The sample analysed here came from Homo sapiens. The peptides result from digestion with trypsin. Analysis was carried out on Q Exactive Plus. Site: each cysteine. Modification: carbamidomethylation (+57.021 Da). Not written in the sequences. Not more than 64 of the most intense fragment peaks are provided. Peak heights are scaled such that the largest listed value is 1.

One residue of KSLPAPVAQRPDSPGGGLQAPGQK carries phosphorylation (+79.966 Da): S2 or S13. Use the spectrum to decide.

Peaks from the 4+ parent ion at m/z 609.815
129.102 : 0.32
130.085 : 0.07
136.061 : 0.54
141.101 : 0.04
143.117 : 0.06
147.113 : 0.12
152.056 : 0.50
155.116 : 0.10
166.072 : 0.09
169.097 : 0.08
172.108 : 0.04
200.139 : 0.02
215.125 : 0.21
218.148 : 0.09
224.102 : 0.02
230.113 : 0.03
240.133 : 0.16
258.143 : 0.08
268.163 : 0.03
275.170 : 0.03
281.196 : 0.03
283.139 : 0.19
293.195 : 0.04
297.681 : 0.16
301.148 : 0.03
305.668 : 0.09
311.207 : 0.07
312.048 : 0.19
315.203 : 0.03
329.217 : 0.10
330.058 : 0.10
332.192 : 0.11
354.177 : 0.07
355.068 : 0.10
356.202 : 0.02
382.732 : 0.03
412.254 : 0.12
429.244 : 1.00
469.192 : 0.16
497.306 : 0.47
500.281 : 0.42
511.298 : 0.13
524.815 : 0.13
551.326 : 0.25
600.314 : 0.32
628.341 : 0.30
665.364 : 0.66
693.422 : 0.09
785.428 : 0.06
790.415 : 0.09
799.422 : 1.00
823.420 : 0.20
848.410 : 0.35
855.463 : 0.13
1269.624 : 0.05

S13, not S2, is consistent with b6++ at 297.681, b5+ at 497.306 and b10++ at 524.815. KSLPAPVAQRPDS[Phospho]PGGGLQAPGQK, with S13 as the site.

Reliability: near certain
Annotation: 799.422 -> b17-H3PO4++; 429.244 -> y4+; 665.364 -> b13-H3PO4++; 497.306 -> b5+; 500.281 -> y5+; 848.410 -> b17++; 129.102 -> y1-H2O+; 628.341 -> y6+; 215.125 -> y4++; 823.420 -> y17-H3PO4++; 283.139 -> PGQ internal; 297.681 -> b6++; 524.815 -> b10++; 855.463 -> y9+; 147.113 -> y1+; 332.192 -> y3+; 329.217 -> b3+; 693.422 -> b7+; 258.143 -> y2-NH3+; 169.097 -> PA internal; 130.085 -> y1-NH3+; 354.177 -> QAPG internal; 311.207 -> b3-H2O+; 141.101 -> PA-CO internal; 382.732 -> b8++; 275.170 -> y2+; 268.163 -> APV internal; 356.202 -> AQR internal